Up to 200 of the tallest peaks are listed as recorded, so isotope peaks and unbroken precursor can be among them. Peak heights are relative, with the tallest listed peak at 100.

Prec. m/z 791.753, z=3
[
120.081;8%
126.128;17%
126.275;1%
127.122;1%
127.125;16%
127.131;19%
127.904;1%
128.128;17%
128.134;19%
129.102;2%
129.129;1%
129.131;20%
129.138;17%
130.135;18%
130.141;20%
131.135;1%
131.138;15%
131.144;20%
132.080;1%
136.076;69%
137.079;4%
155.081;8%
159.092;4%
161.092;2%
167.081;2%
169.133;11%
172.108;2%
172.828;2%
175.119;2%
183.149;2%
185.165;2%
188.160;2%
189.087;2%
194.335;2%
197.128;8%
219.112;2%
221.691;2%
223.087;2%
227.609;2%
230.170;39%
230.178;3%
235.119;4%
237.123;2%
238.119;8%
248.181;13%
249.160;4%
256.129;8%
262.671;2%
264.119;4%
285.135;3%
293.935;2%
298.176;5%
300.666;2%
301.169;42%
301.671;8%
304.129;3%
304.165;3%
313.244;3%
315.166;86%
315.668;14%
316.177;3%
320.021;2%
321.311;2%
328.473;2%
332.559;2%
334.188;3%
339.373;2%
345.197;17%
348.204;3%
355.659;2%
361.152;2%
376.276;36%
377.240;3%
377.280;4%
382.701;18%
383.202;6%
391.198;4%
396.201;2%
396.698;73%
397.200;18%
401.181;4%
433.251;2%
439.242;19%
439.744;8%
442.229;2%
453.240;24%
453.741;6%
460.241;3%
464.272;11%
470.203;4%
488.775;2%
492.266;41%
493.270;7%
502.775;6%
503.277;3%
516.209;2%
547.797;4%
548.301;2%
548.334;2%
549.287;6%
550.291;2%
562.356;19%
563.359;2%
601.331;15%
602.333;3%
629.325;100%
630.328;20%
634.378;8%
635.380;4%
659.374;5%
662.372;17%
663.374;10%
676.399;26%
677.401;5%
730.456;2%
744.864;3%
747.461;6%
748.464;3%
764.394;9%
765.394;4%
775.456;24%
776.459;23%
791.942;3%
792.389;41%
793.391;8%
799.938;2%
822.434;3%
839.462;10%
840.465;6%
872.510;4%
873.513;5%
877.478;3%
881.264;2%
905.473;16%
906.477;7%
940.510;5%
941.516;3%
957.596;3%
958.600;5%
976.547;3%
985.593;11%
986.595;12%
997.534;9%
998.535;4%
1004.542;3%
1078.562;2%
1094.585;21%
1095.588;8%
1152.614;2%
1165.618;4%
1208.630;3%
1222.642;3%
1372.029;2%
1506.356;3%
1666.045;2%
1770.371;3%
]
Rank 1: (+229.16)-DFHYIVFGAPGTYNWK(+229.16) [99%]
Mods: a TMT 6/10/11-plex tag on the N-terminus and a TMT 6/10/11-plex tag on K16; Formula: C110[13C]8H163N23[15N]2O27; Intensity explained: 68%; Cleavages seen: 15 of 15; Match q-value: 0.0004; Source protein: Integrin subunit alpha 6 (Itga6, A0ABK0LL92); Residues whose order the peaks leave open: none
Annotated peaks:
  120.081 immonium F
  126.128 tag reporter
  127.122 tag reporter
  127.125 tag reporter
  127.131 tag reporter
  128.128 tag reporter
  128.134 tag reporter
  129.129 tag reporter
  129.131 tag reporter
  129.138 tag reporter
  130.135 tag reporter
  130.141 tag reporter
  131.135 tag reporter
  131.138 tag reporter
  131.144 tag reporter
  136.076 immonium Y
  137.079 immonium Y 13C
  155.081 internal-PG
  159.092 immonium W
  230.170 intact tag
  238.119 internal-PGT-H2O
  256.129 internal-PGT
  285.135 internal-FH
  304.165 internal-VFG
  315.166 b(3)++
  315.668 b(3)++ 13C
  345.197 b(1)+
  376.276 y(1)+
  377.280 y(1)+ 13C
  396.698 b(4)++
  397.200 b(4)++ 13C
  453.240 b(5)++
  453.741 b(5)++ 13C
  464.272 a(2)+
  492.266 b(2)+
  493.270 b(2)+ 13C
  502.775 b(6)++
  503.277 b(6)++ 13C
  547.797 y(7)++
  548.301 y(7)++ 13C
  562.356 y(2)+
  563.359 y(2)+ 13C
  601.331 a(3)+
  602.333 a(3)+ 13C
  629.325 b(3)+
  630.328 b(3)+ 13C
  659.374 y(3)-NH3+
  676.399 y(3)+
  677.401 y(3)+ 13C
  822.434 y(4)-NH3+
  839.462 y(4)+
  840.465 y(4)+ 13C
  877.478 a(5)+
  905.473 b(5)+
  906.477 b(5)+ 13C
  940.510 y(5)+
  941.516 y(5)+ 13C
  976.547 a(6)+
  997.534 y(6)+
  998.535 y(6)+ 13C
  1004.542 b(6)+
  1094.585 y(7)+
  1095.588 y(7)+ 13C
  1165.618 y(8)+
  1208.630 b(8)+
  1222.642 y(9)+

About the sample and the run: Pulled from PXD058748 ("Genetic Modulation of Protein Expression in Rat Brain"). The sample analysed here came from Rattus norvegicus. The sample: material: whole brain. The peptides result from digestion with trypsin. Instrument: Orbitrap Fusion (fragmentation by HCD).